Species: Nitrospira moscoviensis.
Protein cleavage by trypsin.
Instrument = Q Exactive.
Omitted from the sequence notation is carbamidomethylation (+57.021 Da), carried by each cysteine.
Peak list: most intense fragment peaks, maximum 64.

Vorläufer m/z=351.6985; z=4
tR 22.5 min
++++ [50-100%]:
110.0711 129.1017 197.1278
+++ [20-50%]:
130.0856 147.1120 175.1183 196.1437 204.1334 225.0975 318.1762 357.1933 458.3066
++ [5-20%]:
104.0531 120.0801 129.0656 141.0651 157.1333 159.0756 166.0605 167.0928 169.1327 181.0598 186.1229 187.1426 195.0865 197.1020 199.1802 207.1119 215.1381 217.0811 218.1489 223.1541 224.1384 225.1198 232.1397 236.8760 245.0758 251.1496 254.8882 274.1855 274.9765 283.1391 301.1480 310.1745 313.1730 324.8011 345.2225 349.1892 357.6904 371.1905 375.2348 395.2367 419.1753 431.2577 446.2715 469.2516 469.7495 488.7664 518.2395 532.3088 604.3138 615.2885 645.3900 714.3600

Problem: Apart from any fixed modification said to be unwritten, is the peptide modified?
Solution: Modifications to report: none.

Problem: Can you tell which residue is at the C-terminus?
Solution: Lysine, symbol K.

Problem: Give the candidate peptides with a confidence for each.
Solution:
1. QIVSHGHLTLNGK - near certain, 99%

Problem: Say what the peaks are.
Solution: 110.0711: immonium H | 129.1017: y1-H2O | 147.1120: y1 | 204.1334: y2 | 318.1762: y3 | 130.0856: y1-NH3 | 371.1905: b7-H2O^2 | 301.1480: y3-NH3 | 532.3088: y5 | 431.2577: y4 | 186.1229: y2-H2O | 488.7664: y9^2 | 645.3900: y6 | 419.1753: internal SHGH | 224.1384: b2-H2O | 604.3138: b6-H2O | 225.1198: b2-NH3

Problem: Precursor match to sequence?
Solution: The theoretical value, m/z 351.6993, yields a relative error of -2.3 ppm.

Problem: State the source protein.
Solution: Small ribosomal subunit protein uS4 (rpsD, A0A0K2G9P3), residues 118 to 130.

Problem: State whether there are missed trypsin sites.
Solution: No.